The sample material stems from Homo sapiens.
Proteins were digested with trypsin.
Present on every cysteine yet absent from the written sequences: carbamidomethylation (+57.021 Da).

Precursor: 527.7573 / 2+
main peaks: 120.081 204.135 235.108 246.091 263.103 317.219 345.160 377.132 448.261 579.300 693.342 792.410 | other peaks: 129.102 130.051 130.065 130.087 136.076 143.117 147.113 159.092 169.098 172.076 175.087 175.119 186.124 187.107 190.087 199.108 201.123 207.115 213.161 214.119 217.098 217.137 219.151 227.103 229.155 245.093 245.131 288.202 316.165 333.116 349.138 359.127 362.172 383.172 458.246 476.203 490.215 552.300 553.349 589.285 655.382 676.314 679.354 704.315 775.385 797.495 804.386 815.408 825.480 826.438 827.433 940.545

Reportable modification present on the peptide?
No modifications to list.

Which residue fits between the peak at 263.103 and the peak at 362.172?
The separation is 99.069, consistent with valine (V) at residue mass 99.068.

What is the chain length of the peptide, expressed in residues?
The peptide has 9 residues.

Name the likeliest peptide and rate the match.
1. DFVNMMLGK 0.99

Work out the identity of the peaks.
  235.11 a2
  693.34 y6
  792.41 y7
  120.08 imm(F)
  263.10 b2
  317.22 y3
  204.14 y2
  448.26 y4
  579.30 y5
  246.09 internal NM
  377.13 internal NMM
  345.16 internal VNM
  129.10 y1-H2O
  214.12 internal VN
  676.31 y6-NH3
  147.11 y1
  186.12 y2-H2O
  476.20 internal VNMM
  490.22 internal NMML
  130.09 y1-NH3
  245.09 b2-H2O
  187.11 y2-NH3
  362.17 b3
  217.14 internal ML-CO
  775.39 y7-NH3
  245.13 internal ML

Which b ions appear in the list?
b2 and b3.

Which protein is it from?
Allograft inflammatory factor 1-like (AIF1L, Q9BQI0), residues 107 to 115.